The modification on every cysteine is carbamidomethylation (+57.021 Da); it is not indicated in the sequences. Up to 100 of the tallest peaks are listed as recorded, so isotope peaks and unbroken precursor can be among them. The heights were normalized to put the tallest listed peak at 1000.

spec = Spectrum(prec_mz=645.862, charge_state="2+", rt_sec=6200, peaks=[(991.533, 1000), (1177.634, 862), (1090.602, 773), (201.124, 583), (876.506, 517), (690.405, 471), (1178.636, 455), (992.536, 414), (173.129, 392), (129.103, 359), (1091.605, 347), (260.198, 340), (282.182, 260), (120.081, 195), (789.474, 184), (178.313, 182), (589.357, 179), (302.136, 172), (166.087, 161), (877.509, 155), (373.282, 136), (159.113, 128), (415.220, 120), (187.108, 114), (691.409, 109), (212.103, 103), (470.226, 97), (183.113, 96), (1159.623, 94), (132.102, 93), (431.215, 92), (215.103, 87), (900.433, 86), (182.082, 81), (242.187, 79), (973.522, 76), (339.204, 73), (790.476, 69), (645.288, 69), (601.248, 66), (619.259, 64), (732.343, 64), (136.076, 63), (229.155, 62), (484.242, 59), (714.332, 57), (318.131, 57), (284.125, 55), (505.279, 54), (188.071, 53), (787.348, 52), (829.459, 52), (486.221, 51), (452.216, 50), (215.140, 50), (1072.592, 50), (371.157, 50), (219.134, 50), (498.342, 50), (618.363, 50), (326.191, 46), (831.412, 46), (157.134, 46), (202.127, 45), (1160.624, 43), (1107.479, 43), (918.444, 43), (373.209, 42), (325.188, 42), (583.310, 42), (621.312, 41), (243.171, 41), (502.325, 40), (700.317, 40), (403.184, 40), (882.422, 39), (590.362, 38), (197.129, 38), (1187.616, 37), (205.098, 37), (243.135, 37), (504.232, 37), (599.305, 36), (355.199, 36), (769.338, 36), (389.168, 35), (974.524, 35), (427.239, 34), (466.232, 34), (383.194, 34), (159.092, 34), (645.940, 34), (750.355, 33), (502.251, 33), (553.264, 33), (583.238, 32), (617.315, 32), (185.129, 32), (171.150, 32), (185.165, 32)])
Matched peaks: y1 132.102 | y2 260.198 | y3 373.282 | y4 502.325 | y5 589.357 | y6 690.405 | y7 789.474 | y8 876.506 | y9 991.533 | y10 1090.602 | y11 1177.634 | b2 201.124 | b4 415.220 | b5 502.251 | b9 918.444 | b11 1159.623 | y2-H2O 242.187 | y2-NH3 243.171 | y9-H2O 973.522 | y10-H2O 1072.592 | b2-H2O 183.113 | b3-H2O 282.182 | b5-H2O 484.242 | b6-H2O 583.310 | b9-H2O 900.433 | a2 173.129 | internal SV-CO 159.113 | internal SV 187.108 | internal VD 215.103 | internal EI-CO 215.140 | internal EI 243.135 | internal SVD-H2O 284.125 | internal SVD 302.136 | internal TSE 318.131 | internal SVDS 389.168 | internal DSVT 403.184 | internal TSEI 431.215 | b2 iso1 202.127 | y5 iso1 590.362 | y6 iso1 691.409 | y7 iso1 790.476 | y8 iso1 877.509 | y9-H2O iso1 974.524 | y9 iso1 992.536 | y10 iso1 1091.605 | b11 iso1 1160.624 | y11 iso1 1178.636
Match: ISVDSVTSEIKL (99%)
Modified residues: none; Chemical formula: C56H99N13O21; Calculated monoisotopic mass: 1289.7078 Da; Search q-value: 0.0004; Organism: Homo sapiens; Stretches of unproven order: none

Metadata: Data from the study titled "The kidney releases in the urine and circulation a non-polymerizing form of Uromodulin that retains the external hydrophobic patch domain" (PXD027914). The sample was taken from Homo sapiens. Recorded for this sample: method: Orbitrap Fusion Lumos, chymotrypsin digest, EThcD. The protease used was chymotrypsin. Fragmentation method: HCD.